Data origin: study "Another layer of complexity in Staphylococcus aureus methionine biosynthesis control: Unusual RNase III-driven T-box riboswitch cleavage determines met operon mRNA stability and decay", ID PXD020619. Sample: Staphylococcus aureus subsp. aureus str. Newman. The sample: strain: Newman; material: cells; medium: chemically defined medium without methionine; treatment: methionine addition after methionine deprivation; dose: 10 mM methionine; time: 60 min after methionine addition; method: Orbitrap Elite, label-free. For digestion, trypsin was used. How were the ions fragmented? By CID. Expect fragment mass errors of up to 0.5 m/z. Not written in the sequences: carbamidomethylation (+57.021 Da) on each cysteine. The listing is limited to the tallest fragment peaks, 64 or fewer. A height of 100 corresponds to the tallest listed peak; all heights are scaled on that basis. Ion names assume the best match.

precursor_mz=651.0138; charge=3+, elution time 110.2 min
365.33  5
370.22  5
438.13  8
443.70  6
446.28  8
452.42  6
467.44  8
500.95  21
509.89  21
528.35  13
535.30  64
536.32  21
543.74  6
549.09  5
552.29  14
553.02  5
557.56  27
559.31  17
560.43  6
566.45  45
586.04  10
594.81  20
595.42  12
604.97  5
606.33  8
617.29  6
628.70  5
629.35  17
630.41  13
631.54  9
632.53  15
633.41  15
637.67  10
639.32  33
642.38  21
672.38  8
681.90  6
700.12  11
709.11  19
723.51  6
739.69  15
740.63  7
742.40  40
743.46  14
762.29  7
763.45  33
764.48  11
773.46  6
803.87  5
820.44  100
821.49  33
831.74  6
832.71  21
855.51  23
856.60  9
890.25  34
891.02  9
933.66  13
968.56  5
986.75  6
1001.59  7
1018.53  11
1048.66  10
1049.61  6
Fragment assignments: 820.44 y8, 535.30 y5, 566.45 b9^2, 821.49 y8 13C, 763.45 y7, 557.56 b9-18^2, 642.38 b11-18^2, 536.32 y5 13C, 500.95 b8-18^2, 509.89 b8^2, 594.81 b10^2, 709.11 b12^2, 933.66 y9, 764.48 y7 13C, 700.12 b12-18^2, 1018.53 b8, 1048.66 y10, 586.04 b10-18^2, 467.44 y9^2, 438.13 y4, 606.33 y11^2, 723.51 b6-17, 452.42 b7^2, 1049.61 y10 13C, 370.22 b3
Call: QKLQELYDLGIDPFGSK (prob. 0.99)
Modified residues: none; Elemental formula: C89H139N21O28; Monoisotopic mass: 1950.0098 Da; Precursor mass error: +5.0 ppm; Share of listed intensity explained: 54%; Bonds covered: 8 of 16; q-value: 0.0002; Observed mass: 1950.020 Da; Stretches of unproven order: Q1-L3, Q4-L6, I11-D12, F14-K17